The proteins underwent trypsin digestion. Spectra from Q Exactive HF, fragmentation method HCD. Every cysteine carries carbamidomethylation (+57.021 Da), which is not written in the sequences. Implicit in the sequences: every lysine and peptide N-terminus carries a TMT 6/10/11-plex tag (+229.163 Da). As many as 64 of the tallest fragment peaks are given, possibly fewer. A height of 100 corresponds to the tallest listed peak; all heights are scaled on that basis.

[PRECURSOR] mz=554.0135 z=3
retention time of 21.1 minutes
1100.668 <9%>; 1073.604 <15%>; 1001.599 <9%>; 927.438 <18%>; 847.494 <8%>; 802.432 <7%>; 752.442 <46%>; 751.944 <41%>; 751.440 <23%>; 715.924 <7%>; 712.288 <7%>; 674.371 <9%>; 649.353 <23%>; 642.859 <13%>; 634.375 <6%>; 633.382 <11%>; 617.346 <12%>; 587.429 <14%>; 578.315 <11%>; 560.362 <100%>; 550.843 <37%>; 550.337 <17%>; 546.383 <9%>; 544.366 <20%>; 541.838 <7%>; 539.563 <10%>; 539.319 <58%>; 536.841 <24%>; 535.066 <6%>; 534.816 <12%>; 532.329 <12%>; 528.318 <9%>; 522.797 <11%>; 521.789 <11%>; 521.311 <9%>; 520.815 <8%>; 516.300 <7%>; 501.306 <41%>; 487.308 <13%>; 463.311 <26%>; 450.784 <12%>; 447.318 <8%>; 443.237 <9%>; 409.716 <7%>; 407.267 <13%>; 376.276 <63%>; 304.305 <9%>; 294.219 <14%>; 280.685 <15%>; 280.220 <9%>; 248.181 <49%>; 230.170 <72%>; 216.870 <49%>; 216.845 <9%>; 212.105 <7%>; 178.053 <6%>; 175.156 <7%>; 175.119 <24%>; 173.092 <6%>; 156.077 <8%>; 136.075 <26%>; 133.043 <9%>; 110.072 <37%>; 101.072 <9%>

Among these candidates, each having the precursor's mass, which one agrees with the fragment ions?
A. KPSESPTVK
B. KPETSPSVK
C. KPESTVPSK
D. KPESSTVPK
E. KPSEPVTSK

Final answer: C, KPESTVPSK. The b and y ion matches total 5 for A, 8 for B, 13 for C, 7 for D and 6 for E.

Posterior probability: 0.99
Matched peaks: 230.170: cleaved tag; 280.685: y3^2+; 294.219: b1^2+; 376.276: y1; 407.267: b3^2+; 450.784: b4^2+; 463.311: y2; 501.306: b5^2+; 541.838: b6-H2O^2+; 550.843: b6^2+; 560.362: y3; 587.429: b1; 634.375: b8-NH3^2+; 1001.599: b5; 1073.604: y8; 1100.668: b6